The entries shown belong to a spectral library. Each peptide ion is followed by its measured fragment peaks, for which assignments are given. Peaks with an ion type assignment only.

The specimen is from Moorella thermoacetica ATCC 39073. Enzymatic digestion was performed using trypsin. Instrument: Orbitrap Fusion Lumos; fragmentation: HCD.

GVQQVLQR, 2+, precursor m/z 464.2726
129.103 97 a2
157.097 23 b2
158.092 3 y1-NH3
175.119 38 y1
228.134 5 int(VQ)
242.151 3 int(LQ)
257.125 12 int(QQ)
285.156 15 b3
286.152 12 y2-NH3
303.178 40 y2
396.189 3 b4-NH3
399.237 9 y3-NH3
413.213 5 b4
416.262 76 y3
498.302 4 y4-NH3
512.287 3 b5
515.330 75 y4
626.362 15 y5-NH3
643.389 100 y5
754.422 44 y6-NH3
771.448 95 y6
ID confidence: 99%